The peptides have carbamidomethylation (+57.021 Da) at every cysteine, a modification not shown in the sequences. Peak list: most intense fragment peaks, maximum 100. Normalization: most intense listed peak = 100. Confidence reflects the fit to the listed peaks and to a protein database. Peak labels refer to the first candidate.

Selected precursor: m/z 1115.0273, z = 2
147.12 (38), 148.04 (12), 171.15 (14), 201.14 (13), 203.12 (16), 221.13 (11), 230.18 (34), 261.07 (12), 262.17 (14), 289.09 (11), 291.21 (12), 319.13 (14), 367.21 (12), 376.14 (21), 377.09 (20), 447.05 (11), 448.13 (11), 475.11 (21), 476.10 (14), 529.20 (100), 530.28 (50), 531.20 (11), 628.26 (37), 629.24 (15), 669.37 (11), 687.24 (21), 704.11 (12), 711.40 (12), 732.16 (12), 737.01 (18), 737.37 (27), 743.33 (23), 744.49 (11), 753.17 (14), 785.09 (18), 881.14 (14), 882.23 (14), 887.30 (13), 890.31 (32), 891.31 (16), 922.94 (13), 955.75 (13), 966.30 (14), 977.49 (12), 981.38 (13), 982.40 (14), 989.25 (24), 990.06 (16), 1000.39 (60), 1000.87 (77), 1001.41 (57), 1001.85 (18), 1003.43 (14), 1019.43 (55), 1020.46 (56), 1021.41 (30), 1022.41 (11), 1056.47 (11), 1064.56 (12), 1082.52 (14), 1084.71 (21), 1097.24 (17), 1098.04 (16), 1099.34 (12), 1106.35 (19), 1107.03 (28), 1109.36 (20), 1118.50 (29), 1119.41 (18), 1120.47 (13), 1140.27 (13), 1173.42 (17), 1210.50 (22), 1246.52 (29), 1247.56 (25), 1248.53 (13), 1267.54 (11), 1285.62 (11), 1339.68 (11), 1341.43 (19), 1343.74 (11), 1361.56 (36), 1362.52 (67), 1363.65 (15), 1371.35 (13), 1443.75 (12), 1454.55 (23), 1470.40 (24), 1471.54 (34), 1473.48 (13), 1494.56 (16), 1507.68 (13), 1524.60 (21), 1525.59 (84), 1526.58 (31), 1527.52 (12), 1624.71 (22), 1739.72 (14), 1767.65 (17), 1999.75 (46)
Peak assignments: y2 +SR = 262.17, y3 +G = 319.13, y5 +PI = 529.20, y6 +V = 628.26, y7 +D = 743.33, y8 +F = 890.31, y9 +E = 1019.43, y10 +V = 1118.50, y11 +Q[Deamidated] = 1247.56, y12 +D = 1362.52, y13 +Y = 1525.59, y14 +V = 1624.71, y15 +D = 1739.72, y17 +PY = 1999.75, y17²⁺ = 1000.87, y18²⁺ +Q = 1064.56, b2 +TQ = 230.18, b6 = 704.11, b8 +YD = 982.40, b10 +Q[Deamidated]V = 1210.50, b6-NH3 = 687.24, y6 iso1 = 629.24, y7 iso1 = 744.49, y8 iso1 = 891.31, y10 iso1 = 1119.41, y11 iso1 = 1248.53, y12 iso1 = 1363.65, y13 iso1 = 1526.58
Leading candidate: TQPYDVYDQ[Deamidated]VEFDVPIGSR
Conf.: favoured
Measured neutral mass: 2228.040 Da

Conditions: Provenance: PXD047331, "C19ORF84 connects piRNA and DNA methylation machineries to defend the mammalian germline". Sample organism: Mus musculus. For digestion, trypsin was used. Measured on Orbitrap Fusion Lumos (HCD). Fragment tolerance: 0.5 m/z.